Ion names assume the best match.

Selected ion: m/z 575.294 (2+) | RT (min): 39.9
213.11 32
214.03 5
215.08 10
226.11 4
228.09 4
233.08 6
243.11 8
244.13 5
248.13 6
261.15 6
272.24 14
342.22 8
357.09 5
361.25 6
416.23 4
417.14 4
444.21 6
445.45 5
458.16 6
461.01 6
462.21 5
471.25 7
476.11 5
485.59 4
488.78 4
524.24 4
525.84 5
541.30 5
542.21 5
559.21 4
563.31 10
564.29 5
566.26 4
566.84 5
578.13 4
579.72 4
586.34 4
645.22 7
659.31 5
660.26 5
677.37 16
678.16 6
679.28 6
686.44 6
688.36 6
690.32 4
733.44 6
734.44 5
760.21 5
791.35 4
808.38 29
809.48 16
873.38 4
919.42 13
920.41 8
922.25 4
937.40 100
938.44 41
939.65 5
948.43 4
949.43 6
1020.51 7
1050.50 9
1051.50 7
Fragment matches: y2 = 248.13 | y3 = 361.25 | y5 = 563.31 | y6 = 677.37 | y7 = 808.38 | y8 = 937.40 | y9 = 1050.50 | b2 = 213.11 | b3 = 342.22 | y6-18 = 659.31 | y7-17 = 791.35 | y8-18 = 919.42 | y5+i = 564.29 | y7+i = 809.48 | y8+i = 938.44 | y9+i = 1051.50
Candidate: VIEMNSDLTK
Estimated confidence: secure
Other possibilities: none
Modified residues: none
Intensity explained: 54%
Backbone bonds with an ion: 7 of 9
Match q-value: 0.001
Measured neutral mass: 1148.573 Da
Termini: one end was not made by the enzyme
Order not fixed by the main ion series: S6-D7, T9-K10

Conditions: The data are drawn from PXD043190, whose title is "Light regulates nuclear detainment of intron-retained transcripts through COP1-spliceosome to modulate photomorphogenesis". Species: Arabidopsis thaliana. Recorded for this sample: genotype: DCS5 overexpression (YFP tag); treatment: immunoprecipitation bait DCS5 (YFP tag). The protease here was trypsin. Peptides were fragmented with HCD and the spectra were recorded on Orbitrap Fusion. Fragments were measured at unit resolution, so match them within 0.5 m/z.